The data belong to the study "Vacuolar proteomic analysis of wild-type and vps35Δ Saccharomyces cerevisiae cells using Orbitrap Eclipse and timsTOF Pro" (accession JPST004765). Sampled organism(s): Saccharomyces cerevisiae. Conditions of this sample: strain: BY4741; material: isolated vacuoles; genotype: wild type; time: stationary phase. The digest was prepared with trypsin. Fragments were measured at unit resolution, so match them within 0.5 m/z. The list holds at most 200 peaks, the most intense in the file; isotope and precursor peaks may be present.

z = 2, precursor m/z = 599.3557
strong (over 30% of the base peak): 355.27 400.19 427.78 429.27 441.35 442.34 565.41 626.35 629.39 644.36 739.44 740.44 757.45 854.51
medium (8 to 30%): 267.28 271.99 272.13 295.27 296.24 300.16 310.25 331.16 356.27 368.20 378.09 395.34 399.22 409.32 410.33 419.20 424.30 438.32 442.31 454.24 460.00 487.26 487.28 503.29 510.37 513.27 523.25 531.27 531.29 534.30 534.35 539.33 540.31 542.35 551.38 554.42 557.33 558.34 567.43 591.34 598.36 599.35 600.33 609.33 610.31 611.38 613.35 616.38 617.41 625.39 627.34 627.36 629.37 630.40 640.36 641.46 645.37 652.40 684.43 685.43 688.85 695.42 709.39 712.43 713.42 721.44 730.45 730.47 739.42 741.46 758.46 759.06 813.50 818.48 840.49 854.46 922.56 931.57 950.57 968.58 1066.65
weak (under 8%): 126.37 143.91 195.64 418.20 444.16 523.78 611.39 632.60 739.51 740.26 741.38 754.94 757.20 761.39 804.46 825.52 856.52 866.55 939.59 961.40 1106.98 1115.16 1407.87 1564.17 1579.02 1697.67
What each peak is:
- 355.27: b3
- 356.27: b3 M+1
- 424.30: b4-H2O
- 441.35: y4
- 442.31: b4
- 539.33: b5-H2O
- 540.31: b5-NH3
- 554.42: y5
- 557.33: b5
- 616.38: a6
- 626.35: b6-H2O
- 641.46: y6
- 644.36: b6
- 645.37: b6 M+1
- 739.44: b7-H2O
- 740.44: b7-NH3
- 741.38: b7-NH3 M+1
- 757.45: b7
- 758.46: b7 M+1
- 825.52: y8-H2O
- 854.51: b8
- 939.59: a9
- 950.57: b9-NH3
- 1066.65: b10
Candidates:
- LIQSDSIPLVL (confidence 99%)
Molecular formula: C55H96N12O17
Theoretical neutral mass: 1196.7016 Da
Mass error: -4.0 ppm
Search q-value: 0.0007
Peptide ends: one end was not made by the enzyme